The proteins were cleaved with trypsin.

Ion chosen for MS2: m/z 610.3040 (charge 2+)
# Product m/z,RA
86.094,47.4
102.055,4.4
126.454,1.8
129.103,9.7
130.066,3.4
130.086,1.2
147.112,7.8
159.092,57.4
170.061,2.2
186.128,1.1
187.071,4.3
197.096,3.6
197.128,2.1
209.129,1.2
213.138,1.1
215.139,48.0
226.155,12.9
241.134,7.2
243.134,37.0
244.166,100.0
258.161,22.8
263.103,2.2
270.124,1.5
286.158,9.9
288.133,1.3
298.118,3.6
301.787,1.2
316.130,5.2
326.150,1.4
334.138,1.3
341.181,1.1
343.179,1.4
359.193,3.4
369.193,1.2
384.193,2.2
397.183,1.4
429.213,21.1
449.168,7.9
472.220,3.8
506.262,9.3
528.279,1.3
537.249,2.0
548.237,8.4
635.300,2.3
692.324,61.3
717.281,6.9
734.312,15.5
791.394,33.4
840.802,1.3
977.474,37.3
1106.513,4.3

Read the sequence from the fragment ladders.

Neutral precursor mass: 1218.593 Da, from m/z 610.3040 at charge 2+.

Stepping through the y ions from the C-terminus, beginning from water plus a proton (19.018):
y1 147.112: +128.094 = K
y2 244.166: +97.054 = P
y3 359.193: +115.027 = D
y4 506.262: +147.069 = F
y5 635.300: +129.038 = E
y6 692.324: +57.024 = G
y7 791.394: +99.070 = V
y8 977.474: +186.080 = W
y9 1106.513: +129.039 = E
Intact peptide (MH+) less the final y ion: 113.09 = L/I

Series: b; read from: N-terminus; start: a proton (1.007):
b2 243.134: +242.127 = a gap, perhaps E + L/I, or K + N
b3 429.213: +186.079 = W
b4 528.279: +99.066 = V

Record: peptide IEWVGEFDPK, matched; mass 1218.592 Da, calculated. These steps cannot tell L from I.

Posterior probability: 99%
Assignments:
  147.112 y1
  244.166 y2
  359.193 y3
  506.262 y4
  635.300 y5
  692.324 y6
  791.394 y7
  977.474 y8
  1106.513 y9
  243.134 b2
  429.213 b3
  528.279 b4
  129.103 y1-H2O
  130.086 y1-NH3
  226.155 y2-H2O
  341.181 y3-H2O
  215.139 a2
  187.071 internal GE
  263.103 internal FD
  288.133 internal EW-CO
  298.118 internal EW-H2O
  316.130 internal EW
  334.138 internal GEF
  343.179 internal WVG
  449.168 internal GEFD
  472.220 internal EWVG
  102.055 E immonium
  159.092 W immonium